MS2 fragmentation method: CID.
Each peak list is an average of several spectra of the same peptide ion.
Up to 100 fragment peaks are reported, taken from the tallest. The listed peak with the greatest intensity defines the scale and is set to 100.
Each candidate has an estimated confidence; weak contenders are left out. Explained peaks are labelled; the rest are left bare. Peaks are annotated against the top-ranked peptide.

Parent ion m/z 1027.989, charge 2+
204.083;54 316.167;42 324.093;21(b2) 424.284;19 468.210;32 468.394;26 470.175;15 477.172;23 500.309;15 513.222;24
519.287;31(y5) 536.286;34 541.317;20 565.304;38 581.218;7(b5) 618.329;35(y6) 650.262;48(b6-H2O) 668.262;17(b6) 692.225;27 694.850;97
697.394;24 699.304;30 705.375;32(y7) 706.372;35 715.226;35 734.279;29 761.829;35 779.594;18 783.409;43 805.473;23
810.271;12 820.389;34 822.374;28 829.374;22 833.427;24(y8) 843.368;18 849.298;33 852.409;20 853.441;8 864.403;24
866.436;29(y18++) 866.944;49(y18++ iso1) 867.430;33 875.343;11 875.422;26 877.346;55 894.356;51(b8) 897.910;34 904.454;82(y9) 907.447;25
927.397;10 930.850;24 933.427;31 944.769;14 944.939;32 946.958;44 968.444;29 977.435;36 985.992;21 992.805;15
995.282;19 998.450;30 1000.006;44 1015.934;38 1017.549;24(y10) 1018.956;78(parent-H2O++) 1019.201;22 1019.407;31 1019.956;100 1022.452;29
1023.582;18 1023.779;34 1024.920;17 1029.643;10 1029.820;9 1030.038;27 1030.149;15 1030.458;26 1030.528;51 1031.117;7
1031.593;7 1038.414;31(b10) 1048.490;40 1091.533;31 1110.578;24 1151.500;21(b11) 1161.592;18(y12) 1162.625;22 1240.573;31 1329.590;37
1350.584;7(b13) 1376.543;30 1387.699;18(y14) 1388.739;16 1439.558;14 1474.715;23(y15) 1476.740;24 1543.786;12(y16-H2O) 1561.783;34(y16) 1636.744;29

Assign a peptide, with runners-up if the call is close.
#1 YC[+57.0215]GLSSPEGSLAQSVVSEGK (99%)

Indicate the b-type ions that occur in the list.
b2, b5, b6, b8, b10, b11 and b13.

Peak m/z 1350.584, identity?
m/z 1350.584 = b13; the first 13 residues (YCGLSSPEGSLAQ), charge 1+.

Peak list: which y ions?
y5, y6, y7, y8, y9, y10, y12, y14, y15, y16 and y18.